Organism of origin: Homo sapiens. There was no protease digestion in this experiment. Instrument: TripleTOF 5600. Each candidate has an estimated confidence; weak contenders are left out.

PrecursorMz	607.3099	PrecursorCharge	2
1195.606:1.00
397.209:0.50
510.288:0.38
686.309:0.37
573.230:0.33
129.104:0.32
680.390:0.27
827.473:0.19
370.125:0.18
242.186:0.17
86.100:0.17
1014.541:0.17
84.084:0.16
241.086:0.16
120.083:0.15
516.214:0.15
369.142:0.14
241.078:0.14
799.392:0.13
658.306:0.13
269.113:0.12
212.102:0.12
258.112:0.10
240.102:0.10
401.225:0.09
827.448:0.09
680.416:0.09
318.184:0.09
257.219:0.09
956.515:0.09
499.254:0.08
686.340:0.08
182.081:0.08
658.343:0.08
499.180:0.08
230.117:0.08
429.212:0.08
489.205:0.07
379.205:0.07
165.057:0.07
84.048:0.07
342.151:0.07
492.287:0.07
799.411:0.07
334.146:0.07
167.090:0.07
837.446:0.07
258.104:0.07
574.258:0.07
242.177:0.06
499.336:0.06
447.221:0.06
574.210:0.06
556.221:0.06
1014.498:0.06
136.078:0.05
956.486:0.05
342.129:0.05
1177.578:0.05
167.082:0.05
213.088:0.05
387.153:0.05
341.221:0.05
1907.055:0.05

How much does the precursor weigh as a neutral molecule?
Applying (m/z − 1.00728) × 2 yields 1212.605 Da.

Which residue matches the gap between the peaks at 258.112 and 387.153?
Measured gap 129.041 versus residue mass 129.043: a match to glutamate (E).

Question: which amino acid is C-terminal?
That is tyrosine (Y).

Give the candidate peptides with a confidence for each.
#1 QEEFGIIKSY: 0.99

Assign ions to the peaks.
F immonium at 120.08, Y immonium at 136.08, y1 at 182.08, a2 at 230.12, b2-H2O at 240.10, b2-NH3 at 241.08, int IK at 242.19, b2 at 258.11, y2 at 269.11, int FGI at 318.18, b3-H2O at 369.14, b3-NH3 at 370.13, y3-H2O at 379.21, b3 at 387.15, y3 at 397.21, y4-H2O at 492.29, y4 at 510.29, b4-H2O at 516.21, b5-H2O at 573.23, b5-NH3 at 574.21, y6 at 680.39, b6-H2O at 686.31, b7-H2O at 799.39, y7 at 827.47, y8 at 956.52, b9-H2O at 1014.54

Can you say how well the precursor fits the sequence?
The deviation from the calculated m/z of 607.3086 is +2.1 ppm.